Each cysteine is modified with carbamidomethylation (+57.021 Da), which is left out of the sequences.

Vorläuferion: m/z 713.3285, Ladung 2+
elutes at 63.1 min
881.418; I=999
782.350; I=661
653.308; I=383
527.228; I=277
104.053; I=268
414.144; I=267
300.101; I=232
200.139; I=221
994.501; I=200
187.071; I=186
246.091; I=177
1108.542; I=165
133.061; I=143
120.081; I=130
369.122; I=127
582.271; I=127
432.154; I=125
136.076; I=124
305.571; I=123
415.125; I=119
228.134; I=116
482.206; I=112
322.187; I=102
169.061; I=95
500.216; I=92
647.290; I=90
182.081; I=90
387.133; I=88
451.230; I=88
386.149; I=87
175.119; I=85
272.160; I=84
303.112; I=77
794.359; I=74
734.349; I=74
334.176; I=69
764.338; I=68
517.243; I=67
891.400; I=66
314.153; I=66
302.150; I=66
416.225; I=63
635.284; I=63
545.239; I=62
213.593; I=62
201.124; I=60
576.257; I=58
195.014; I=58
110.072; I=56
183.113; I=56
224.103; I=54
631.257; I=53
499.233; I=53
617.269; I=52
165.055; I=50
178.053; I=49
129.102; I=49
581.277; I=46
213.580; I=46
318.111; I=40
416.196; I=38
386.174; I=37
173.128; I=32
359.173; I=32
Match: EGMNIVEAMERF
Posterior probability: 99%
Molecular formula: C60H96N16O20S2; Mass error: -0.3 ppm; Share of listed intensity explained: 67%; Backbone bonds with an ion: 9 of 11; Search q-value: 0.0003; Species: Mus musculus; Measured neutral mass: 1424.642 Da; Residues the ladder does not order: E1-G2, R11-F12
Peaks accounted for: 881.418 -> y7, 782.350 -> y6, 653.308 -> y5, 527.228 -> b5-H2O, 104.053 -> imm M, 414.144 -> b4-H2O, 300.101 -> b3-H2O, 200.139 -> int NI-CO, 994.501 -> y8, 187.071 -> b2, 246.091 -> int MN, 1108.542 -> y9, 120.081 -> imm F, 582.271 -> y4, 432.154 -> b4, 415.125 -> b4-NH3, 228.134 -> int NI, 322.187 -> y2, 169.061 -> b2-H2O, 451.230 -> y3, 303.112 -> int GMN, 764.338 -> y6-H2O, 517.243 -> a5, 545.239 -> b5, 318.111 -> b3, 416.196 -> int GMNI, 359.173 -> int MNI

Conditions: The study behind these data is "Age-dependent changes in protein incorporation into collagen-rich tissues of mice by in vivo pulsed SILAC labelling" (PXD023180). Taxonomy: Mus musculus. The sample: treatment: pulsed SILAC heavy lysine diet. Protease: trypsin. How were the ions fragmented? By HCD.